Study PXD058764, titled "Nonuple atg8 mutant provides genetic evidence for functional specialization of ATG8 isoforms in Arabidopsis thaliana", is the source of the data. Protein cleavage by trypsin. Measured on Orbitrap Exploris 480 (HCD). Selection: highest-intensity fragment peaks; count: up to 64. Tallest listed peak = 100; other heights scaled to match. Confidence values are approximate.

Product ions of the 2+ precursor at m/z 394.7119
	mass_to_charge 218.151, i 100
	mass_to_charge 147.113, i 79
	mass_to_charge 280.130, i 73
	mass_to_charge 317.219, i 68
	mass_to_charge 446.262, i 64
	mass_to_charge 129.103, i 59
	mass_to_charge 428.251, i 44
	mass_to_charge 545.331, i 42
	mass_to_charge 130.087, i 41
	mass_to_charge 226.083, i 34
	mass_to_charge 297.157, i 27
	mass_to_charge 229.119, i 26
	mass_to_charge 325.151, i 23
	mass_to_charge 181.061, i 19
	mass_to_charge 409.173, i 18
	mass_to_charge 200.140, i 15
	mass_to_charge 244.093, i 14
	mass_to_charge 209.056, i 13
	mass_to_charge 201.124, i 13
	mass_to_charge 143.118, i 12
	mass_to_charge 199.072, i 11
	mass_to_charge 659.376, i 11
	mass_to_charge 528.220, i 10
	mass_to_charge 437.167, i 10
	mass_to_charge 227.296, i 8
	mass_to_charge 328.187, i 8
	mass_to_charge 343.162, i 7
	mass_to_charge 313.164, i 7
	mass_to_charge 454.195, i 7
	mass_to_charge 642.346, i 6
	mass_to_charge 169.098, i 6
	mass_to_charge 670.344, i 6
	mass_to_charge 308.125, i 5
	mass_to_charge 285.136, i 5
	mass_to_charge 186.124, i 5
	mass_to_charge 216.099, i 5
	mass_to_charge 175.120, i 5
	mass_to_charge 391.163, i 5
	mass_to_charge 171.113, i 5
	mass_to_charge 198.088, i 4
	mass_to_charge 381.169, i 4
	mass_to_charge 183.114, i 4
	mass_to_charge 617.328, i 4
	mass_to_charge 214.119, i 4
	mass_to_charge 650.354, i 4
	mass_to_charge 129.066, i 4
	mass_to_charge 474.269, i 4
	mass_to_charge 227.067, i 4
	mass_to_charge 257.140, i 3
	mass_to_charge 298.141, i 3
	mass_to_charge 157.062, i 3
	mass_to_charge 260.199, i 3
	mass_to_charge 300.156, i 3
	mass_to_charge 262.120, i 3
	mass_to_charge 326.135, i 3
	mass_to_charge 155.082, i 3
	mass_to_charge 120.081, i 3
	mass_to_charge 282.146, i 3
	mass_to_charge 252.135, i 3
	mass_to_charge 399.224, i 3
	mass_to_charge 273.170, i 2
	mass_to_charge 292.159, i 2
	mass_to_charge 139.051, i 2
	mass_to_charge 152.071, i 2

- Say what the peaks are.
  147.113 [y1], 218.151 [y2], 317.219 [y3], 446.262 [y4], 545.331 [y5], 273.170 [y5^2+], 659.376 [y6], 244.093 [b2], 343.162 [b3], 129.103 [y1-18], 130.087 [y1-17], 200.140 [y2-18], 201.124 [y2-17], 428.251 [y4-18], 642.346 [y6-17], 226.083 [b2-18], 227.067 [b2-17], 325.151 [b3-18], 326.135 [b3-17], 454.195 [b4-18], 216.099 [a2], 143.118 [internal VA-28], 171.113 [internal VA], 186.124 [internal NV-28], 214.119 [internal NV], 229.119 [internal VE], 282.146 [internal EVA-18], 300.156 [internal EVA], 328.187 [internal VEV], 399.224 [internal VEVA]

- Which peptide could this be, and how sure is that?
  ENVEVAK
Assignment confidence: almost certain, 99%
Other candidates: -

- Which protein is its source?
  Pectinesterase/pectinesterase inhibitor 3 (PME3, O49006), residues 321 to 327 (shared; other genes: 4).